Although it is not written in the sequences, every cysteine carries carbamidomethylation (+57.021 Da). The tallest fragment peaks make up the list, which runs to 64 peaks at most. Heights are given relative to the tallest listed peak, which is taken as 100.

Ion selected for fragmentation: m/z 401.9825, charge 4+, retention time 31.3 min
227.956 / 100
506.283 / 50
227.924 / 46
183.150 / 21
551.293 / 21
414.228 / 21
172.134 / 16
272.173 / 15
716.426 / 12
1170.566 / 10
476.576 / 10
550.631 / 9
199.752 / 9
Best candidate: VNHISPIQPIPHPR
Estimated confidence: strong, 90%
Not ruled out: -
Mods: none; Backbone bonds with an ion: 4 of 13; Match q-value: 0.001; Measured neutral mass: 1603.901 Da; Residues whose order the peaks leave open: V1-S5, P6-Q8, P9-I10, P11-H12, P13-R14
Fragment annotation:
227.956 / 100 [?]
506.283 / 50 [y4]
227.924 / 46 [?]
183.150 / 21 [?]
551.293 / 21 [b5]
414.228 / 21 [y7-NH3²⁺]
172.134 / 16 [?]
272.173 / 15 [y2]
716.426 / 12 [y6]
1170.566 / 10 [?]
476.576 / 10 [?]
550.631 / 9 [?]
199.752 / 9 [?]

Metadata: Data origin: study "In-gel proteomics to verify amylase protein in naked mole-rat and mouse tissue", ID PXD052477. Species in the dataset: Mus musculus and Heterocephalus glaber. Experimental condition: extract: in-gel tryptic digest. The proteins were cleaved with trypsin. Precursors were fragmented using HCD; instrument: Orbitrap Exploris 480.